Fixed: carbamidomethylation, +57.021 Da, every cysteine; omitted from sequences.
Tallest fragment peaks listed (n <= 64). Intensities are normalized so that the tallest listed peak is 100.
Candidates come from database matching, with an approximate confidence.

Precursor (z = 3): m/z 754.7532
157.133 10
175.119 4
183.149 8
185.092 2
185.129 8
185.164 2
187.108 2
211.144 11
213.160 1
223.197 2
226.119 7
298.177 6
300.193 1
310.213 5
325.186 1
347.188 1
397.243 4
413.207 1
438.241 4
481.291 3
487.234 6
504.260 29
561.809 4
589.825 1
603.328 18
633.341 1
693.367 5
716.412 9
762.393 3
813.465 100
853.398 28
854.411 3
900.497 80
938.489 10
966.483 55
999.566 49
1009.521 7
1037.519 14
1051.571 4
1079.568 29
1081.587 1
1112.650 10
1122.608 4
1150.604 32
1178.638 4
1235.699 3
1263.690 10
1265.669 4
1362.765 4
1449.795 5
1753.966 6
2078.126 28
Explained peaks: y7 = 813.465 | y8 = 900.497 | y9 = 999.566 | b10 = 1150.604 | y4 = 504.260 | y18 = 2078.126 | y5 = 603.328 | b9 = 1037.519 | int PI = 211.144 | y10 = 1112.650 | b11 = 1263.690 | a2 = 157.133 | y6 = 716.412 | int PI-CO = 183.149 | b2 = 185.129 | a9 = 1009.521 | int PQ = 226.119 | y4-NH3 = 487.234 | int SPI = 298.177 | int PQVRPD = 693.367 | b13 = 1449.795 | int PIV = 310.213 | int IVSP = 397.243 | y1 = 175.119 | b12 = 1362.765 | a10 = 1122.608 | a11 = 1235.699 | int PQVR = 481.291 | int VS = 187.108 | int SP = 185.092 | int IV-CO = 185.164 | int IV = 213.160 | int PQV = 325.186 | int IVS = 300.193
Top hit: LAPQVRPDCIIVSPIVPMTR
Reliability: confident, 99%
Modifications: only the fixed ones | Monoisotopic mass: 2261.2388 Da | Share of listed intensity explained: 75% | Bond coverage: 10 of 19 | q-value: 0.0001 | Source protein: Putative NADPH-dependent F420 reductase (NVIE_027500, A0A060HVF9) | Residues: 111-130 | Protein's organism: Nitrososphaera viennensis | Measured neutral mass: 2261.238 Da | Residues whose order the peaks leave open: L1-A2, P3-C9, P17-T19

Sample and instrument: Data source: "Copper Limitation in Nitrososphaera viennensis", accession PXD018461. Taxonomy: Nitrososphaera viennensis EN76. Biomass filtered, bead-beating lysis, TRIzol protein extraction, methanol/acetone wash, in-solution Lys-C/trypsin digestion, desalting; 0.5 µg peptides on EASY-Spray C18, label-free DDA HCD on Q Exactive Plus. Digested with trypsin. The mass spectrometer used for acquisition was Q Exactive Plus. Charge deconvolution was applied to those fragments whose charge was readable.